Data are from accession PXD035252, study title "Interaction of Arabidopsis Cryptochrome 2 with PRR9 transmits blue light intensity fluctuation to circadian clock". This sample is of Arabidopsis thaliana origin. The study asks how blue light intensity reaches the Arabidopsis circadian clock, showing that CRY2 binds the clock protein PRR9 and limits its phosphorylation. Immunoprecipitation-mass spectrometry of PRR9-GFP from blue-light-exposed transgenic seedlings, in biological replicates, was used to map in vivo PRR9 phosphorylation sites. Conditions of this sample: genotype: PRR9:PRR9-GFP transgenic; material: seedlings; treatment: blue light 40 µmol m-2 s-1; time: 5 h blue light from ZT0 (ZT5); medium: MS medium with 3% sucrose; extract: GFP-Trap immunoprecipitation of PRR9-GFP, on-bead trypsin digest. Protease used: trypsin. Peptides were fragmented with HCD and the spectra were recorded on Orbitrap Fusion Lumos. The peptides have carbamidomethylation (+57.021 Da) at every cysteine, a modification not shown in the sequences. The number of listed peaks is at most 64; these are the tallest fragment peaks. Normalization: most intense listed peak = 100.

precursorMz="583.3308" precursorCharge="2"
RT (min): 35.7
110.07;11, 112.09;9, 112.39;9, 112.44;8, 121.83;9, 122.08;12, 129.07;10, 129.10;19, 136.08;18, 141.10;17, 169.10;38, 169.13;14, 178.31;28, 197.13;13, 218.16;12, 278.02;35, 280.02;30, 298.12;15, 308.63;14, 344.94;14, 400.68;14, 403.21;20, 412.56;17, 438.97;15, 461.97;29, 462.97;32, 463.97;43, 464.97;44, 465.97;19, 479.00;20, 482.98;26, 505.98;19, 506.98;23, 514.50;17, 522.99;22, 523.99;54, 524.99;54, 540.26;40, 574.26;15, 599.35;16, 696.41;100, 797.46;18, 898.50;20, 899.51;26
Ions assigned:
y5+ 599.35
y6+ +P 696.41
y7+ +T 797.46
y8+ +T 898.50
b2+ +AP 169.10
y1-H2O+ 129.10
a2+ 141.10
Ranking:
* APVTTPPLQNK, secure, 99%
Chemical formula: C52H88N14O16
Calculated mass: 1164.6503 Da
Cleavages seen: 5 of 10
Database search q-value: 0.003
Order taken from the database: A1-P2, P7-K11